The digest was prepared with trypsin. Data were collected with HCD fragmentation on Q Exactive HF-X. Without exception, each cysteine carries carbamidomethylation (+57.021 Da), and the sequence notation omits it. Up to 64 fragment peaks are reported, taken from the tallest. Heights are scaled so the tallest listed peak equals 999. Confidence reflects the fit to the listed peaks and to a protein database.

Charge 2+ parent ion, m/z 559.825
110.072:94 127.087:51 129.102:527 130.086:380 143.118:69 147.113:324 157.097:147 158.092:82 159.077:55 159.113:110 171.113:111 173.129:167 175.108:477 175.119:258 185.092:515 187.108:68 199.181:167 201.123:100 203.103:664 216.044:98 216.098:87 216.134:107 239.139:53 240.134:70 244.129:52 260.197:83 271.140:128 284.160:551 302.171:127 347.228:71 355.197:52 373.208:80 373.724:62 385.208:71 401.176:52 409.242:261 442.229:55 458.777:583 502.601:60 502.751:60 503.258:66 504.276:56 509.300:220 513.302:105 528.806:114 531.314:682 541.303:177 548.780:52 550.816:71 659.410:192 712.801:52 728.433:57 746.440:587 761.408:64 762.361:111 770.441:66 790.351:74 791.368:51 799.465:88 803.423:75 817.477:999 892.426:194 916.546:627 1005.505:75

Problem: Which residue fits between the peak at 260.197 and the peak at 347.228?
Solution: They sit 87.031 apart, and that matches serine (S) (residue mass 87.032).

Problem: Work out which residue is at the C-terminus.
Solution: Lysine, written K.

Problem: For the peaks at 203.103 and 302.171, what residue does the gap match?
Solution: Measured gap 99.068 versus residue mass 99.068: a match to valine (V).

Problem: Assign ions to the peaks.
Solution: 147.113 y1 +K, 260.197 y2 +L, 347.228 y3 +S, 531.314 y5 +PS, 659.410 y6 +K, 746.440 y7 +S, 373.724 y7++, 817.477 y8 +A, 409.242 y8++, 916.546 y9 +V, 458.777 y9++, 509.300 y10++ +T, 203.103 b2 +TT, 302.171 b3 +V, 373.208 b4 +A, 129.102 y1-H2O, 130.086 y1-NH3, 513.302 y5-H2O, 728.433 y7-H2O, 799.465 y8-H2O, 185.092 b2-H2O, 284.160 b3-H2O, 355.197 b4-H2O, 442.229 b5-H2O, 175.108 a2, 550.816 parent-H2O++, 143.118 internal-VA-CO, 159.077 internal-AS, 171.113 internal-VA, 173.129 internal-TV-CO, 201.123 internal-TV, 216.134 internal-SK, 385.208 internal-PSSL

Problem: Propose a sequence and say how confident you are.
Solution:
#1 TTVASKPSSLK | 0.99

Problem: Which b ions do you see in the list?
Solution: b2, b3 and b4.

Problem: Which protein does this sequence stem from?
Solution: Apoptosis inhibitor IAP1 and related BIR domain proteins (A0A0F7SHN9), residues 488 to 498.

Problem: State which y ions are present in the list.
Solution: y1, y2, y3, y5, y6, y7, y8, y9 and y10.

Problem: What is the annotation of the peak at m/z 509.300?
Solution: Peak m/z 509.300 -> y10++: the last 10 residues (TVASKPSSLK), charge 2+.